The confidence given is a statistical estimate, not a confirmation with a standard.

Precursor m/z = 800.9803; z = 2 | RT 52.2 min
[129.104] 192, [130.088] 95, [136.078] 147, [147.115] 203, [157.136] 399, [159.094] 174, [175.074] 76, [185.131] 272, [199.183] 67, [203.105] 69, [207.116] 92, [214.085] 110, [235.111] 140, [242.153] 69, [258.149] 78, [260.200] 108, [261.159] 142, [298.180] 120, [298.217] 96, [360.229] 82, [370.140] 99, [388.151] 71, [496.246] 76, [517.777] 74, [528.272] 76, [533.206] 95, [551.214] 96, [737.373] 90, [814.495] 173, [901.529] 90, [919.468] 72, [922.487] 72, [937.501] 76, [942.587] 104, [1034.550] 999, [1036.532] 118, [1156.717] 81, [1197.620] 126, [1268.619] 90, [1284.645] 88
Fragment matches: y1 +K = 147.115, y2 +I = 260.200, y7 = 814.495, y8 +K = 942.587, y10 +TI = 1156.717, b2 +TT = 203.105, y1-H2O = 129.104, y1-NH3 = 130.088, b3-H2O = 298.180, b5-H2O = 528.272, immonium W = 159.094
Proposed peptide: TTIETIKPSIAWIK (highly likely)
Modified residues: none
Chemical formula: C75H125N17O21
Explained intensity: 25%
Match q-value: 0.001
Neutral mass: 1599.946 Da
Residues whose order the peaks leave open: I3-E4, T5-I6, P8-W12

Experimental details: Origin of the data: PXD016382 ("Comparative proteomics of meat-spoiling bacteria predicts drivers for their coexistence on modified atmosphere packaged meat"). Recorded for this sample: material: bacterial cells; medium: meat simulation medium; time: exponential growth phase. For digestion, trypsin was used. Acquisition details: instrument Q Exactive HF-X, fragmentation HCD.